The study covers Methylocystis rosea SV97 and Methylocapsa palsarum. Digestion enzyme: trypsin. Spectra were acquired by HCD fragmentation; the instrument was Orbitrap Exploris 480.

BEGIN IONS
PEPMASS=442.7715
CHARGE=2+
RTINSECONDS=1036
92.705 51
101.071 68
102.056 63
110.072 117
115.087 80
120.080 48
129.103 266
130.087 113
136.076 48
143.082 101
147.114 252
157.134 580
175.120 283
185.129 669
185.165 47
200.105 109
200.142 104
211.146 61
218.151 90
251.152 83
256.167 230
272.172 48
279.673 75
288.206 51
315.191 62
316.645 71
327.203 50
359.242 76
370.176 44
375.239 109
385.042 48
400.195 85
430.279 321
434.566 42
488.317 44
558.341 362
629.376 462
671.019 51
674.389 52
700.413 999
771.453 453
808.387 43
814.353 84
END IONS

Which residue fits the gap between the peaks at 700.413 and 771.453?
Gap 71.040: alanine (A), residue mass 71.037.

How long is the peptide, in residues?
It contains 9 residues.

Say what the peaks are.
mz,ion
175.12,y1 +R
288.21,y2 +L
359.24,y3 +A
430.28,y4 +A
558.34,y5 +Q
279.67,y5^2+
629.38,y6 +A
315.19,y6^2+
700.41,y7 +A
771.45,y8 +A
185.13,b2 +LA
256.17,b3 +A
327.20,b4 +A
157.13,a2
115.09,internal AA-CO
143.08,internal AA
200.11,internal AQ
101.07,Q immonium

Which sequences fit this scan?
1) LAAAQAALR (99%)

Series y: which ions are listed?
y1, y2, y3, y4, y5, y6, y7 and y8.

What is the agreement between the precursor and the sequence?
We calculate m/z 442.7693, so the error is +5.1 ppm.

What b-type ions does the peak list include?
b2, b3 and b4.

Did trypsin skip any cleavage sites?
It has none.